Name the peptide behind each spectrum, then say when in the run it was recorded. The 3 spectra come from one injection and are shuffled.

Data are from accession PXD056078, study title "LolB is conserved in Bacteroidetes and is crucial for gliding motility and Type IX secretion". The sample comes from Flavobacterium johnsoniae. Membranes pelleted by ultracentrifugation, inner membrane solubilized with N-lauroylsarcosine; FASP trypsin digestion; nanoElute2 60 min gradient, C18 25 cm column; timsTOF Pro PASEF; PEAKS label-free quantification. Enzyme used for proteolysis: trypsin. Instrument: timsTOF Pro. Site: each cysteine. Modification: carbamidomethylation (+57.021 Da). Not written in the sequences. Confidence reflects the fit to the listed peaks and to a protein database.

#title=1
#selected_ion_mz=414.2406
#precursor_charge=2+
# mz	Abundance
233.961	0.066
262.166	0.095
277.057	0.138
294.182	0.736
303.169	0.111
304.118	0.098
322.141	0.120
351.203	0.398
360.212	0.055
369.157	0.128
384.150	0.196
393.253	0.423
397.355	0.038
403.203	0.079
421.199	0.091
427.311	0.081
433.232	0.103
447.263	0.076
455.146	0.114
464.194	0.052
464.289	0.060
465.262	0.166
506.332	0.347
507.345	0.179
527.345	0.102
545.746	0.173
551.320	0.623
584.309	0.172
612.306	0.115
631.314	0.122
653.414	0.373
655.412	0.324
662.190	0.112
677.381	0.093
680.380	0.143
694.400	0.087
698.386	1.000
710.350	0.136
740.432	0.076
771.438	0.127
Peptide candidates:
1) SSFLVFK, confident
Annotation: 294.182 y2, 393.253 y3, 506.332 y4, 653.414 y5, 740.432 y6, 322.141 b3, 447.263 int. SFLV
Probably mixed in: MFSIGFK, charge 2, m/z 415.22; its peaks: 351.203 y3, 464.289 y4, 551.320 y5, 698.386 y6
RT: 38.8 min

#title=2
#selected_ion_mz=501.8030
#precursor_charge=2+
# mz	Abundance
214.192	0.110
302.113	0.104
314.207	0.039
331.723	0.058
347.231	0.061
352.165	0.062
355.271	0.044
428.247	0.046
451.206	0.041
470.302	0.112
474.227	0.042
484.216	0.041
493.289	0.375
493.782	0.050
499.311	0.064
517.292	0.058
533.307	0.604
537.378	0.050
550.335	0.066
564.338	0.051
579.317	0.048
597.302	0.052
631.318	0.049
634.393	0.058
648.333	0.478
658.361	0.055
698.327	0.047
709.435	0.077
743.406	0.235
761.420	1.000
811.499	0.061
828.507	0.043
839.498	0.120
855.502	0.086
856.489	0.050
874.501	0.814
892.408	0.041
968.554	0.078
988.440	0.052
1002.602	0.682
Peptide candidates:
1) KLLDWSLK, confident
Annotation: 347.231 y3, 533.307 y4, 648.333 y5, 761.420 y6, 874.501 y7, 355.271 b3, 470.302 b4, 743.406 b6, 856.489 b7, 214.192 a2, 493.289 parent-NH3^2+, 1002.602 parent, 302.113 int. DW
RT: 36.0 min

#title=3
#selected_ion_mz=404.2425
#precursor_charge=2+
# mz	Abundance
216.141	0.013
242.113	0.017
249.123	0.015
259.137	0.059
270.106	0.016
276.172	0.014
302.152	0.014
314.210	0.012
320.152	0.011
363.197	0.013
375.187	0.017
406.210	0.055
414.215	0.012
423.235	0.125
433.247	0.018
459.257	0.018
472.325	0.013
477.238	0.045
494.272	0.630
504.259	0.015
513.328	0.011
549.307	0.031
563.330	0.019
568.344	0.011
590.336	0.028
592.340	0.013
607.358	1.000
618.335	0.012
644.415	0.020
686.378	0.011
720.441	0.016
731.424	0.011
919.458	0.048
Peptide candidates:
1) SLLAFTR, confident
Annotation: 276.172 y2, 423.235 y3, 494.272 y4, 607.358 y5, 720.441 y6, 314.210 b3, 259.137 y2-NH3, 406.210 y3-NH3, 590.336 y5-NH3, 249.123 int. FT, 433.247 int. LAFT
RT: 34.9 min